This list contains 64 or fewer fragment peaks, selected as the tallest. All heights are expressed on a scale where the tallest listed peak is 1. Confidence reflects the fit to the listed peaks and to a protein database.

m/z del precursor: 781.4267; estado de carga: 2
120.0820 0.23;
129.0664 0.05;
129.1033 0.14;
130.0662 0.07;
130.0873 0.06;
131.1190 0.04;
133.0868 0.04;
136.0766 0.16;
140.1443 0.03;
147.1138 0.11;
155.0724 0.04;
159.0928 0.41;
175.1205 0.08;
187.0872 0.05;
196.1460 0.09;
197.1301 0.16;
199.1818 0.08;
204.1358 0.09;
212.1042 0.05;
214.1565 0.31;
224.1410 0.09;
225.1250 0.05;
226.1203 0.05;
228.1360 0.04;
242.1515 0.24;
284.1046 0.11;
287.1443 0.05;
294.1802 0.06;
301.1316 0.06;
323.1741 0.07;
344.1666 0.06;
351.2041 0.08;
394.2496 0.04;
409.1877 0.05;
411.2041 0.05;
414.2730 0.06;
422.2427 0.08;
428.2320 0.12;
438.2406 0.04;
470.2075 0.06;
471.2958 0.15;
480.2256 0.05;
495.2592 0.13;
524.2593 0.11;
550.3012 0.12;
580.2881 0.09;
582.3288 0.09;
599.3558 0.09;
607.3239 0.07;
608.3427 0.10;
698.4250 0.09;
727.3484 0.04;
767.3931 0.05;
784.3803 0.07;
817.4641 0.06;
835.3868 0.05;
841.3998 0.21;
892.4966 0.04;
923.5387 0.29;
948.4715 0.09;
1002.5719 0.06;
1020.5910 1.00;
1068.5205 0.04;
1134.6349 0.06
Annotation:
| m/z | ion |
|---|---|
| 147.1138 | y1 +K |
| 204.1358 | y2 +G |
| 414.2730 | y4 +PL |
| 471.2958 | y5 +G |
| 599.3558 | y6 +Q |
| 698.4250 | y7 +V |
| 923.5387 | y9 +PQ |
| 1020.5910 | y10 +P |
| 1134.6349 | y11 +N |
| 242.1515 | b2 +QL |
| 428.2320 | b3 +W |
| 129.1033 | y1-H2O |
| 130.0873 | y1-NH3 |
| 582.3288 | y6-NH3 |
| 224.1410 | b2-H2O |
| 225.1250 | b2-NH3 |
| 411.2041 | b3-NH3 |
| 214.1565 | a2 |
| 212.1042 | internal NP |
| 226.1203 | internal PQ |
| 228.1360 | internal QV |
| 301.1316 | internal WN |
| 323.1741 | internal PPQ |
| 422.2427 | internal PPQV |
| 550.3012 | internal PPQVQ |
| 607.3239 | internal PPQVQG |
| 159.0928 | imm(W) |
ID: QLWNPPQVQGPLGK [high]
Elemental formula: C72H112N20O19
Matched intensity: 58%
Bonds covered: 10 of 13
Protein's organism: Homo sapiens
Precursor neutral mass: 1560.839 Da
Stretches of unproven order: Q1-L2, P6-Q7, P11-L12

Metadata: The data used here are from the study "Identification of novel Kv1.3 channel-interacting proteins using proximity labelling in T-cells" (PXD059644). The sample material stems from Homo sapiens. Sample details: strain: Jurkat clone E6-1; material: cells; medium: RPMI-1640 with 10% FBS. The proteins underwent trypsin digestion. Source instrument: Q Exactive. Fragment m/z values are singly charged equivalents where a charge could be assigned, and as recorded otherwise.